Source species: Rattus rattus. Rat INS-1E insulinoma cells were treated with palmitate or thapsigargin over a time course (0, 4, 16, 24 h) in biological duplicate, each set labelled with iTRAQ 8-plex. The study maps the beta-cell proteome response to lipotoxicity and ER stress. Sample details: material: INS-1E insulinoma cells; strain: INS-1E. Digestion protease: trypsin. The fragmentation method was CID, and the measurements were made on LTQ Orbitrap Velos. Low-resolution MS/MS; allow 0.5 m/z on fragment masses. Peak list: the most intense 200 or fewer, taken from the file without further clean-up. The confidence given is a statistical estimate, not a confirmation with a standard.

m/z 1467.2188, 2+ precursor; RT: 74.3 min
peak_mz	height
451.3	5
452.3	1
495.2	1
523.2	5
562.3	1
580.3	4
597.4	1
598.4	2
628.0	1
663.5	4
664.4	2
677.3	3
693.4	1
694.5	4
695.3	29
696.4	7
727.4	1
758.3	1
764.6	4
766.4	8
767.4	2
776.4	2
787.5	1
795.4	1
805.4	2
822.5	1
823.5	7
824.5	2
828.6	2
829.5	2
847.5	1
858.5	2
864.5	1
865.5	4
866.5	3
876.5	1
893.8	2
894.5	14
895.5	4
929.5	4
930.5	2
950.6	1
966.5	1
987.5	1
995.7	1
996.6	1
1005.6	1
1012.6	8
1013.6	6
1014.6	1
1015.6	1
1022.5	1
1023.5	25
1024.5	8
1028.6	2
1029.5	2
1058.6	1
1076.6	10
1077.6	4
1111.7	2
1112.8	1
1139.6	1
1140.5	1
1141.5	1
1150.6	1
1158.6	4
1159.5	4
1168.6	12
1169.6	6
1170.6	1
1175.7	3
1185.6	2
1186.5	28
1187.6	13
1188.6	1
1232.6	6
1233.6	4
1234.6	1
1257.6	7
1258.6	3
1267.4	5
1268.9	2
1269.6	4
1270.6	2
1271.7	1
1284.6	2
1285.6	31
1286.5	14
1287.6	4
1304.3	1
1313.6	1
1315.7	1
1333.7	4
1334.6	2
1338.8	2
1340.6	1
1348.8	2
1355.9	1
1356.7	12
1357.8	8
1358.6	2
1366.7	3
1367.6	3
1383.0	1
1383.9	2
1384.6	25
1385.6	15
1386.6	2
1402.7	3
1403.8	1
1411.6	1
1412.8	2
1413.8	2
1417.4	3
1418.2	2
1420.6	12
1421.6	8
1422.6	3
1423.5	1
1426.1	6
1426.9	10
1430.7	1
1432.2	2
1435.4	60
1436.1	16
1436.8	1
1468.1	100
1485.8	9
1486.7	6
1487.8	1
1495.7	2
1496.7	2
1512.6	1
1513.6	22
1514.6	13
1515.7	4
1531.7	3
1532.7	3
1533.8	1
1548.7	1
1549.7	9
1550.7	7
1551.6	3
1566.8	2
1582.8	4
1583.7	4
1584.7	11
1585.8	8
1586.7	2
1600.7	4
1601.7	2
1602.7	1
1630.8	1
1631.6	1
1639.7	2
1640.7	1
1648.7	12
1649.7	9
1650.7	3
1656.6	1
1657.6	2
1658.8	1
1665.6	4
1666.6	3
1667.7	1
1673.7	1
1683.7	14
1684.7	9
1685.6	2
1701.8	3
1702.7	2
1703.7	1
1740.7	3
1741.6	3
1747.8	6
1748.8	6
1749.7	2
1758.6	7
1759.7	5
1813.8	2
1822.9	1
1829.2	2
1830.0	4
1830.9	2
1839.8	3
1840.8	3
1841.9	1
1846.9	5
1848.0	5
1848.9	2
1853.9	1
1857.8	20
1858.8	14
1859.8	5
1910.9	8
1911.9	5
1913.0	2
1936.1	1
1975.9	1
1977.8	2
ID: [iTRAQ8plex]-WGDAGAEYVMESTGVFTTM[Oxidation]EK[iTRAQ8plex] - likely; else [iTRAQ8plex]-WGDAGAEYMVESTGVFTTM[Oxidation]EK[iTRAQ8plex] - long shot
Two adjacent residues could be the other way round.
Neutral mass: 2932.423 Da
Peaks accounted for for the leading candidate: 1384.6 b10, 1513.6 b11, 1857.8 b15, 1385.6 b10+i, 1858.8 b15+i, 1683.7 b13-H2O, 1514.6 b11+i, 1420.6 y10, 1076.6 y6, 1684.7 b13-H2O+i, 1549.7 y11, 1421.6 y10+i, 766.4 y11-H2O²⁺, 1550.7 y11+i, 1232.6 y8, 451.3 y1, 1582.8 b12-H2O, 1600.7 b12, 1233.6 y8+i, 929.5 y5, 1333.7 y9, 1077.6 y6+i, 1158.6 y7-NH3, 580.3 y2, 1583.7 b12-H2O+i, 1701.8 b13, 1839.8 b15-H2O, 1366.7 b10-H2O, 1840.8 b15-H2O+i, 1740.7 b14-H2O, 1741.6 b14-H2O+i, 1402.7 y10-H2O, 1367.6 b10-H2O+i, 1531.7 y11-H2O, 1175.7 y7, 1702.7 b13+i, 930.5 y5+i, 1495.7 b11-H2O, 1601.7 b12+i, 1334.6 y9+i, 1496.7 b11-H2O+i, 727.4 y3, 452.3 y1+i, 1403.8 y10-H2O+i, 1673.7 a13